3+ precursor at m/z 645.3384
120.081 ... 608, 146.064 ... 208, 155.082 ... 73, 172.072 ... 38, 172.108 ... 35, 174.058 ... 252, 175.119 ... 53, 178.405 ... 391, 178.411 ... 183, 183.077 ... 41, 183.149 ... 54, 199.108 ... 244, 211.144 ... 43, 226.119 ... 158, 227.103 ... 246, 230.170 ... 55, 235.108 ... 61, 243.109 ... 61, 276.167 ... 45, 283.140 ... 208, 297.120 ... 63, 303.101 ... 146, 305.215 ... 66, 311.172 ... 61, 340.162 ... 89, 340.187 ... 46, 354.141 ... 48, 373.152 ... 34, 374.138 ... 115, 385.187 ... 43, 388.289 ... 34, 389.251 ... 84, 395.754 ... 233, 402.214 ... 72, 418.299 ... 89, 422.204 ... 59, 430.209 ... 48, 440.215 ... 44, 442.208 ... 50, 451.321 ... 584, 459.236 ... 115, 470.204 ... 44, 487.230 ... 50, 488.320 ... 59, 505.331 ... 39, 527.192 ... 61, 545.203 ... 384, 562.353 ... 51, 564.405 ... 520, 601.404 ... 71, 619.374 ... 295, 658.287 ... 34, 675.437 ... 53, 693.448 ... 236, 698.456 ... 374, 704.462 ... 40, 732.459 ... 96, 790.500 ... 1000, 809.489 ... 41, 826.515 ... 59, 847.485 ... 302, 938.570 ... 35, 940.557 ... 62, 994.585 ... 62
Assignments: 120.081 (imm. F) | 146.064 (a1) | 155.082 (int(GP)) | 172.072 (int(NG)) | 174.058 (b1) | 199.108 (int(PE-CO)) | 226.119 (int(PQ)) | 227.103 (int(PE)) | 243.109 (int(ANG)) | 283.140 (int(GPQ)) | 303.101 (b2) | 305.215 (cleaved tag) | 340.162 (int(GPQG)) | 340.187 (int(PEL)) | 374.138 (b3) | 395.754 (y4++) | 430.209 (int(PQGF)) | 451.321 (y1) | 527.192 (b5-H2O) | 545.203 (b5) | 564.405 (y2) | 658.287 (b6) | 675.437 (y3-H2O) | 693.448 (y3) | 790.500 (y4) | 994.585 (y6)
Rank 1: (ac)-MEANGLGPQGFPELK(tmtpro)
Confidence in the match: 0.99
Other contenders: none
Modifications: acetylation on the N-terminus and a TMTpro tag on K15
Calculated mass: 1932.9940 Da
Precursor mass error: -0.3 ppm
Explained intensity: 63%
Backbone bonds with an ion: 10 of 14
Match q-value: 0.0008
Protein: Uroporphyrinogen decarboxylase (UROD, P06132)
Protein positions: 1-15
Species: Homo sapiens
Neutral mass: 1932.993 Da
Order taken from the database: N4-G5, G7-Q9, G10-F11
Looks chimeric with: (tmtpro)-LSGGIDFNQPLVITR (3+), giving 175.119 (y1) | 276.167 (y2) | 389.251 (y3) | 488.320 (y4) | 505.331 (b2) | 562.353 (b3) | 601.404 (y5) | 619.374 (b4) | 698.456 (y6) | 732.459 (b5) | 826.515 (y7) | 847.485 (b6) | 940.557 (y8)

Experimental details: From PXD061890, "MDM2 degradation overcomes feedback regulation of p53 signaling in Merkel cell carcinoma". The sample was sourced from Homo sapiens. The proteins were cleaved with trypsin. The spectra come from Orbitrap Fusion Lumos, and fragmentation was by HCD.